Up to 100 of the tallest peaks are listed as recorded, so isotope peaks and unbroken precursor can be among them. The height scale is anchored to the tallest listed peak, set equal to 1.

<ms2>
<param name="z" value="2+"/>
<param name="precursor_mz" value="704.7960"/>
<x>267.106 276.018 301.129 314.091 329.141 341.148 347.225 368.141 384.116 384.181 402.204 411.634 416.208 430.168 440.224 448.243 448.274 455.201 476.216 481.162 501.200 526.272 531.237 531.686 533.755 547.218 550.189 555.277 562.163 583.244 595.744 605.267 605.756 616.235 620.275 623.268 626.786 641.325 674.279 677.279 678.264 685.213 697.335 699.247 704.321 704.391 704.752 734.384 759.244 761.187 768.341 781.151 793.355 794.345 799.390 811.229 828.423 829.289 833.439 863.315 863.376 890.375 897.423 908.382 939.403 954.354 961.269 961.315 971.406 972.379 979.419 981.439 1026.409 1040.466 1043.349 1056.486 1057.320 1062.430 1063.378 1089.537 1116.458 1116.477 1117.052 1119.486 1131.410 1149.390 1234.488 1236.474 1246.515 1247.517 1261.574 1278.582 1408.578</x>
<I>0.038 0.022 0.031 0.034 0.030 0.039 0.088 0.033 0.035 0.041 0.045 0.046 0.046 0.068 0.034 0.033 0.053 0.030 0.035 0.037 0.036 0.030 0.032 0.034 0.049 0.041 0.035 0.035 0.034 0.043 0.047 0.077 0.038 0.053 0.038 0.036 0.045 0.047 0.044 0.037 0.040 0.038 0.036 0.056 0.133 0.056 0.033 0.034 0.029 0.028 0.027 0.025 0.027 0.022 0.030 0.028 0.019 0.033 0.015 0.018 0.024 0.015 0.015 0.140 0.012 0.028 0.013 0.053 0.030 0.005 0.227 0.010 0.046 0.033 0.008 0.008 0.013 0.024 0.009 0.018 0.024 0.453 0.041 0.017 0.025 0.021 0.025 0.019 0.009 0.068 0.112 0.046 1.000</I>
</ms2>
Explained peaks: 347.225 = y3 | 448.274 = y4 | 793.355 = y7 | 908.382 = y8 | 979.419 = y9 | 1116.477 = y10 | 623.268 = y11 2+ | 430.168 = b3 | 501.200 = b4 | 616.235 = b5 | 961.315 = b8 | 481.162 = b8 2+ | 531.686 = b9 2+ | 1149.390 = b10 | 890.375 = y8-H2O | 1408.578 = precursor
Rank 1: YEHAN(deam)DDDTSLK
Probability correct: 99%
Modified residues: deamidation on N5 | Calculated mass: 1407.5790 Da | Error: -1.1 ppm | Explained intensity: 47%

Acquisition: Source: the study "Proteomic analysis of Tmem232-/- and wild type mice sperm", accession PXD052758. The sample under study is from Mus musculus. Experimental condition: material: sperm from caudal epididymis; time: 8 weeks old; multiplexed genotypes: Tmem232 knockout and wild type. Enzyme used for proteolysis: trypsin. The instrument was timsTOF Pro. Processing: isotope clusters collapsed and converted to charge 1; other peaks left as measured.